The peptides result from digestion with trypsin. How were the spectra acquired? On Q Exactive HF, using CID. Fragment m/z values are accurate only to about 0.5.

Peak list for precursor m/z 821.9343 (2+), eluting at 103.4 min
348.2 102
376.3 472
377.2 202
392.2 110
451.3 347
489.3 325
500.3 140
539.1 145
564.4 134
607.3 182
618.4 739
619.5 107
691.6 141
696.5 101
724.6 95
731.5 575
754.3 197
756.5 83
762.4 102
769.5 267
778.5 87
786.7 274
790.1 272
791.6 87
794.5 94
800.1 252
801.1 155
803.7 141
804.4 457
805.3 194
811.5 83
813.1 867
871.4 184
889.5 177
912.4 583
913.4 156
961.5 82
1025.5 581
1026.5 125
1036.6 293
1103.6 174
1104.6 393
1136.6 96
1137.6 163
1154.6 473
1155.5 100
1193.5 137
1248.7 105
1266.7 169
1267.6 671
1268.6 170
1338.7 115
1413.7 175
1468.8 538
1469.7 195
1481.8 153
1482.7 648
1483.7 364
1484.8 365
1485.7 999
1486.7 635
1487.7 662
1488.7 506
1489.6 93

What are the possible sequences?
(tmtpro)-ALEISAFTESDR
Conf.: firm

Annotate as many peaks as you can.
348.2: a1
376.3: b1
489.3: b2
607.3: y5
618.4: b3
619.5: b3 iso1
731.5: b4
754.3: y6
813.1: prec-18^2
871.4: b6-18
889.5: b6
912.4: y8
913.4: y8 iso1
1025.5: y9
1026.5: y9 iso1
1036.6: b7
1136.6: y10-18
1137.6: b8
1154.6: y10
1155.5: y10 iso1
1248.7: b9-18
1266.7: b9
1267.6: y11
1268.6: y11 iso1
1468.8: b11
1469.7: b11 iso1

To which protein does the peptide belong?
RNA-binding protein 26 (RBM26, Q5T8P6), residues 892 to 903.

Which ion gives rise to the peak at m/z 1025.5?
Assignment for m/z 1025.5: y9, i.e. the last 9 residues (ISAFTESDR), charge 1+.

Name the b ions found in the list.
b1, b2, b3, b4, b6, b7, b8, b9 and b11.